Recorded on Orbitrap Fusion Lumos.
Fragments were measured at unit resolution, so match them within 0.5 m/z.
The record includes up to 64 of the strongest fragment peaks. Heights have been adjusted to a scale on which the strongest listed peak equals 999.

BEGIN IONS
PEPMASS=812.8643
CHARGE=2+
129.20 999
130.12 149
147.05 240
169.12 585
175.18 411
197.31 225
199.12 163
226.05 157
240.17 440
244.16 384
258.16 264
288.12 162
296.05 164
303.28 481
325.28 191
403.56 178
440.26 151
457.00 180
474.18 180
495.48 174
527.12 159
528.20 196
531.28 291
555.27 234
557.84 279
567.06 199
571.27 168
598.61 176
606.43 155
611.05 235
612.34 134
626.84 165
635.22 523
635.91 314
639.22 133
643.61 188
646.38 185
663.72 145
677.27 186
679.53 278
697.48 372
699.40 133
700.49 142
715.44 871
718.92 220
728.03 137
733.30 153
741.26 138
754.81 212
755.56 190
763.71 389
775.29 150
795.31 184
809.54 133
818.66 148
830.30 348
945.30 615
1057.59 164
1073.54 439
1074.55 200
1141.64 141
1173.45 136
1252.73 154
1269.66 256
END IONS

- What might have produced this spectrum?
  KEPVQDDS[+79.9663]DLDRK
Chance of being right: 99%

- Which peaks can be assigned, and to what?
  147.05  y1+
303.28  y2+
531.28  y4+
646.38  y5+
635.91  y10++
258.16  b2+
697.48  b6+
129.20  y1-H2O+
715.44  y6-H3PO4+
830.30  y7-H3PO4+
945.30  y8-H3PO4+
1073.54  y9-H3PO4+
1269.66  y11-H3PO4+
240.17  b2-H2O+
555.27  b10-H3PO4++
795.31  b7-NH3+ or y6-H2O+
763.71  parent-H3PO4++
1074.55  y9-H3PO4+ iso1

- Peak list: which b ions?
  b2 and b6.